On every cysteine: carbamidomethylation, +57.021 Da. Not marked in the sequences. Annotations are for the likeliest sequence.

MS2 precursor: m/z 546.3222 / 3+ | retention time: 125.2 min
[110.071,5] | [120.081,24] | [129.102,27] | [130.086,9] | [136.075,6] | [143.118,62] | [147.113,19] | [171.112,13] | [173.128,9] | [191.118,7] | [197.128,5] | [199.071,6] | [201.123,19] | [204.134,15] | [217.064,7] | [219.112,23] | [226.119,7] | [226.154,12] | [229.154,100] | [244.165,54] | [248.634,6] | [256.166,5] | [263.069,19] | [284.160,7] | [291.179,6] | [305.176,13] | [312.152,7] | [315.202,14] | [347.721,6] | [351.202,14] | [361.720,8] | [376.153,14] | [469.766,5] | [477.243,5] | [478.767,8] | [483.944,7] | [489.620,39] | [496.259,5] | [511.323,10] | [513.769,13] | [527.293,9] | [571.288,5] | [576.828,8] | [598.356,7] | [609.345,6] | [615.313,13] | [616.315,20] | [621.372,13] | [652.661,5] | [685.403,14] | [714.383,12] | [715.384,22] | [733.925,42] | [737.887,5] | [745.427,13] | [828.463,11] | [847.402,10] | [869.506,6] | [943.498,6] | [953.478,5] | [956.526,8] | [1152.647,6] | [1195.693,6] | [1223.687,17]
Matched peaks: y1+ 147.113, y2+ 244.165, y3+ 315.202, y5+ 511.323, y5++ 256.166, y6+ 598.356, y7+ 745.427, y11++ 621.372, y12++ 685.403, y13++ 733.925, y13+++ 489.620, b2+ 171.112, b11+ 1223.687, y1-H2O+ 129.102, y1-NH3+ 130.086, y2-H2O+ 226.154, a2+ 143.118, a11+ 1195.693, SPV internal 284.160, PQNR internal 496.259, PQNRI internal 609.345, imm. F 120.081
Ranked matches:
#1 GLPQNRIIFSPVAPK 99%
Mods: none | Share of listed intensity explained: 46% | Bond coverage: 10 of 14 | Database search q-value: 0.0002 | Order not shown by the fragments: G1-L2, N5-I8

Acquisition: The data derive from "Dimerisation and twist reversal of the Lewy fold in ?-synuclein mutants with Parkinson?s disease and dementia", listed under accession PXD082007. Organism: Homo sapiens. The sample: material: brain; extract: sarkosyl-insoluble fraction; method: label-free LC-MS/MS, Q Exactive Plus. Cleaved with trypsin. The fragments were produced by HCD.